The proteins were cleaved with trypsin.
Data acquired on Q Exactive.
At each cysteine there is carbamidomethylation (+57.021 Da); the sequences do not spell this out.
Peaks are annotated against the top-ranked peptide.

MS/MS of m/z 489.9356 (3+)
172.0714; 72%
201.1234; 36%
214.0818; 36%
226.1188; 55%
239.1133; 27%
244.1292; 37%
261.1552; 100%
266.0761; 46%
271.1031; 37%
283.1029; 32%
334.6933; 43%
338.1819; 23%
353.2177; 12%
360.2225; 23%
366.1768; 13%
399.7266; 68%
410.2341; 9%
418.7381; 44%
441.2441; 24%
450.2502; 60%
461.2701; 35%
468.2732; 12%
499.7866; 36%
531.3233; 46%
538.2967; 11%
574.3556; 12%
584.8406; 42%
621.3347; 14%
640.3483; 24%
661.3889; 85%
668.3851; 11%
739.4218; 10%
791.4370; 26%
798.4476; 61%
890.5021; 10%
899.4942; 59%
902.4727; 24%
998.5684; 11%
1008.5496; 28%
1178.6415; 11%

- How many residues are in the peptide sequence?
  The peptide is 14 residues long.

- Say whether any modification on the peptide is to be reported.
  Negative.

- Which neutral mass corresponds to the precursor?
  1466.785 Da, where the mass equals 3 times (m/z − 1.00728).

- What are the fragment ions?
  261.1552 -> y2 | 360.2225 -> y3 | 461.2701 -> y4 | 574.3556 -> y5 | 661.3889 -> y6 | 798.4476 -> y7 | 399.7266 -> y7²⁺ | 899.4942 -> y8 | 450.2502 -> y8²⁺ | 998.5684 -> y9 | 499.7866 -> y9²⁺ | 584.8406 -> y11²⁺ | 172.0714 -> b2 | 244.1292 -> y2-NH3 | 441.2441 -> y8-H2O²⁺ | 640.3483 -> y12-NH3²⁺ | 283.1029 -> b3-NH3 | 201.1234 -> int(VT) | 239.1133 -> int(TH) | 338.1819 -> int(VTH)

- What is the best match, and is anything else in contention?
  NGQGLVTHSLTVNK
Reliability: confident

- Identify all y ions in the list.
  y2, y3, y4, y5, y6, y7, y8, y9 and y11.

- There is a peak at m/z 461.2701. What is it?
  The ion observed at m/z 461.2701 is y4. It represents the last 4 residues (TVNK), charge 1+.

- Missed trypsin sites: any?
  No missed sites.